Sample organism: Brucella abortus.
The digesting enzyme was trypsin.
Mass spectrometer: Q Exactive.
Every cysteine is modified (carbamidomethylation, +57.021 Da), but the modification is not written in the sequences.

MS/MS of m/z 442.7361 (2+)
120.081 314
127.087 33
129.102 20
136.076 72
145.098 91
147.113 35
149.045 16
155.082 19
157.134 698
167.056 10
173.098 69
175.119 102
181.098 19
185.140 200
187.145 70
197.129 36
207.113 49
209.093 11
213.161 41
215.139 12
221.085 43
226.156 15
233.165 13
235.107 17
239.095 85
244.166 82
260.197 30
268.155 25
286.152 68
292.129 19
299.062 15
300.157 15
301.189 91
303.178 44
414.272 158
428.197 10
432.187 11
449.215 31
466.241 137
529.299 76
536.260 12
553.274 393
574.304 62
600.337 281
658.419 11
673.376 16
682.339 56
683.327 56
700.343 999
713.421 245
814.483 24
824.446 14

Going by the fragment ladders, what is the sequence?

A precursor at m/z 442.7361 with charge 2+ means a neutral mass of 883.458 Da.

From a start of water plus a proton (19.018), the y ions read from the C-terminal end:
y1 175.119: +156.101 = R
y2 303.178: +128.059 = Q
y3 466.241: +163.063 = Y
y4 553.274: +87.033 = S
y5 700.343: +147.069 = F
Subtracting the last y ion from MH+: 184.12 = a gap (could be A + L/I, in either order)

The steps fix (184.12 Da)FSYQR, where a mass stands for residues that they leave open.

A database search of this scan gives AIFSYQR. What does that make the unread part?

AI weighs 184.121, for the gap of 184.12.
The whole peptide comes to 883.455 Da, against 883.458 measured.

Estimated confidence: 0.99
Peak identities:
m/z 700.343: y5
m/z 157.134: a2
m/z 553.274: y4
m/z 120.081: imm F
m/z 466.241: y3
m/z 175.119: y1
m/z 136.076: imm Y
m/z 286.152: y2-NH3
m/z 207.113: internal FS-CO
m/z 303.178: y2
m/z 449.215: y3-NH3
m/z 292.129: internal YQ
m/z 235.107: internal FS
Apparently also in the isolation window: ATLADLGPK, 2+, precursor 443.26. Ions: y1 147.113, y2 244.166, y3 301.189, y4 414.272, y5 529.299, y6 600.337, y7 713.421